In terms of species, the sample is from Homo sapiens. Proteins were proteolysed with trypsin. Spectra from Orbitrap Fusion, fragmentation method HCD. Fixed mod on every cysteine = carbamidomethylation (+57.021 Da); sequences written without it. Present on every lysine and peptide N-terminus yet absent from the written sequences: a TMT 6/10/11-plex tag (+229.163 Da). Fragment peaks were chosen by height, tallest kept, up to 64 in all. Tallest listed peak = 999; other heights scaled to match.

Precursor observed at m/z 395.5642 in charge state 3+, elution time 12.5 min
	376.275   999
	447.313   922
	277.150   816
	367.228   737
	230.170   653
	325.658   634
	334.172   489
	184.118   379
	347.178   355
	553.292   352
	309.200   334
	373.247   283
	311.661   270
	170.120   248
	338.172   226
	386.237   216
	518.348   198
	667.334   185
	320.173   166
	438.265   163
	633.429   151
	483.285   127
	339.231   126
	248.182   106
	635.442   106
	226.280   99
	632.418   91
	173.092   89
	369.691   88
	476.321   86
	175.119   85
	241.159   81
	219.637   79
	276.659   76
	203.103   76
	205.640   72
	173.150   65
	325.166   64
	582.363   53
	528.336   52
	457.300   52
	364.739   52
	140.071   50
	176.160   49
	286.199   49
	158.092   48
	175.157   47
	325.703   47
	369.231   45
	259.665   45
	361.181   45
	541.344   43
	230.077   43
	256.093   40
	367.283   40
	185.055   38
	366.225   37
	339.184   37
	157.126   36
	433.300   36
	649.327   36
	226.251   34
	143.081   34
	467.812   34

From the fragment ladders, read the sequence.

With a charge of 3+, the precursor at m/z 395.5642 amounts to 1183.671 Da as a neutral molecule.

We read the y series from the C-terminus, starting from water plus a proton (19.018):
y1 376.275: +357.257 = K(+229.16)
y2 447.313: +71.038 = A
y3 518.348: +71.035 = A
Step from the final y ion to the whole peptide (MH+): 666.33 = residues not identified by this step

For the b series, read from the N-terminus and start from a proton (1.007):
b1 367.228: +366.221 = H with the terminal +229.16
b2 438.265: +71.037 = A
b3 553.292: +115.027 = D
b4 667.334: +114.042 = N
Between the last b ion and the whole peptide (MH+ - H2O): 499.33 = residues not identified by this step

Peptide: HADNAAK | calculated mass: 1183.672 Da.

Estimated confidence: secure, 99%
What each peak is:
143.081	int(AA)
184.118	b1++
219.637	b2++
230.077	int(DN)
230.170	whole tag
277.150	b3++
325.166	b4-H2O++
325.658	b4-NH3++
334.172	b4++
339.231	a1
361.181	b5-NH3++
367.228	b1
369.691	b5++
376.275	y1
438.265	b2
447.313	y2
518.348	y3
553.292	b3
649.327	b4-H2O
667.334	b4